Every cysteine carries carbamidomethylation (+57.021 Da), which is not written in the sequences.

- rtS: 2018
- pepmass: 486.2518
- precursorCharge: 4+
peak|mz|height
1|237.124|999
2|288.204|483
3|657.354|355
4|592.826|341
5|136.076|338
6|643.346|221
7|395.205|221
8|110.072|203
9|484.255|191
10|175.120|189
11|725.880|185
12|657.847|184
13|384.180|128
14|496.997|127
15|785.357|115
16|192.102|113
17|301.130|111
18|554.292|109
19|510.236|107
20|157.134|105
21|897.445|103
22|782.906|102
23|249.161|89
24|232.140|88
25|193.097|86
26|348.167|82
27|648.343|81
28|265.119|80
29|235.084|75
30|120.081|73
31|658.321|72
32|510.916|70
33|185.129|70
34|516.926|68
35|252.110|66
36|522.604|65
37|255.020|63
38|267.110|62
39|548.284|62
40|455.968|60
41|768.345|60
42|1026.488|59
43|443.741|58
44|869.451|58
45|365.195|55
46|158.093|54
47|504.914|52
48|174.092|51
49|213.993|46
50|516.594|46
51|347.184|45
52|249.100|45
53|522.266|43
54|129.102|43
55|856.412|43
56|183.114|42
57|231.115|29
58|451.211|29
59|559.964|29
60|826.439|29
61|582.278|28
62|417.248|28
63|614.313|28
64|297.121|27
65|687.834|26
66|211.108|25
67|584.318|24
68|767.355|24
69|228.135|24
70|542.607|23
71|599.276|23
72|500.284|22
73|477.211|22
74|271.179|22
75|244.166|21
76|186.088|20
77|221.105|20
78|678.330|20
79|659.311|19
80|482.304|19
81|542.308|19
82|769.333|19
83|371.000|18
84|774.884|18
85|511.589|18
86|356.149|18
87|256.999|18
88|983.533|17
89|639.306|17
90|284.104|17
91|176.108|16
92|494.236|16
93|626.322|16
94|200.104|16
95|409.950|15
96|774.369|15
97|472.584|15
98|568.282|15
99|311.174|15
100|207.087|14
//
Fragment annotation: 110.072 is H immonium, 136.076 is Y immonium, 158.093 is y(1)-NH3, 175.120 is y(1), 186.088 is internal GQ, 228.135 is internal LN, 237.124 is a(2), 249.100 is internal HE-H2O, 252.110 is internal NH, 265.119 is b(2), 267.110 is internal HE, 271.179 is y(2)-NH3, 288.204 is y(2), 356.149 is internal PEE, 365.195 is internal LNH, 417.248 is y(3), 443.741 is y(7) 2+, 484.255 is y(12) 3+, 494.236 is internal LNHE, 500.284 is y(8) 2+, 522.266 is y(13) 3+, 522.604 is y(13) 3+ isotope, 559.964 is y(14) 3+, 584.318 is y(10)-NH3 2+, 592.826 is y(10) 2+, 614.313 is y(15) 3+, 626.322 is y(5)-NH3, 643.346 is y(5), 648.343 is y(11)-H2O 2+, 657.354 is y(11) 2+, 725.880 is y(12) 2+, 782.906 is y(13) 2+, 869.451 is y(7)-NH3
Candidate: TYLNHEGQLSRPEELR (99%)
PTMs: none
Elemental formula: C83H132N26O28
Calculated monoisotopic mass: 1940.9704 Da
Mass error: +3.9 ppm
Matched intensity: 56%
Bond coverage: 12 of 15
Order not shown by the fragments: G7-Q8, S10-R11, P12-E13

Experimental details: Biological source: Homo sapiens. Note that fragmentation was by HCD.